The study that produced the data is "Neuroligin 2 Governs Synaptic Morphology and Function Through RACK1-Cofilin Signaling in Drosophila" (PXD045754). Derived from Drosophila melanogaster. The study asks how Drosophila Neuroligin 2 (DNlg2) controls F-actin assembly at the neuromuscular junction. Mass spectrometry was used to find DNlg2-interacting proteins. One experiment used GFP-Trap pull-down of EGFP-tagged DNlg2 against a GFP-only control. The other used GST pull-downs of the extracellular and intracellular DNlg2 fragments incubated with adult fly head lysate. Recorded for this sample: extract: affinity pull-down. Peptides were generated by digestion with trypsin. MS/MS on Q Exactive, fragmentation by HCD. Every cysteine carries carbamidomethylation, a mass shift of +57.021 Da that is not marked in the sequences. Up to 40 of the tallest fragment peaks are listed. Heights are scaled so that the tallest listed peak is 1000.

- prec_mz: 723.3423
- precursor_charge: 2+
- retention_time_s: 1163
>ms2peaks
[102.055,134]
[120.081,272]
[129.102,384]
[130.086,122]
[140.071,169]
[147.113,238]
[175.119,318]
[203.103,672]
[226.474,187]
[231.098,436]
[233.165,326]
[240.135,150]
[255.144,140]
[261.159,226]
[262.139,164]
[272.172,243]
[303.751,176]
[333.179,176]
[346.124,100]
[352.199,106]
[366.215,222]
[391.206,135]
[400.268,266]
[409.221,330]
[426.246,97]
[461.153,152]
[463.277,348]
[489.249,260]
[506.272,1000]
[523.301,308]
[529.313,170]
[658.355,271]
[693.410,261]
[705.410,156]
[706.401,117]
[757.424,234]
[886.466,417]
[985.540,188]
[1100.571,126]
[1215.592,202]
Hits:
* TEDDVEVEEKPR	almost certain
Modified residues: none
Precursor mass error: +1.3 ppm
Intensity explained: 41%
From protein: Very-long-chain (3R)-3-hydroxyacyl-CoA dehydratase (Hacd2, Q8SYI0)
Residues: 111-122
Observed mass: 1444.670 Da
Order taken from the database: T1-E2
Fragment annotation:
- 203.103: a2
- 231.098: b2
- 886.466: y7
- 175.119: y1
- 658.355: y5
- 400.268: y3
- 272.172: y2
- 757.424: y6
- 1215.592: y10
- 985.540: y8
- 529.313: y4
- 461.153: b4
- 255.144: y2-17
- 102.055: E immonium
- 1100.571: y9
- 346.124: b3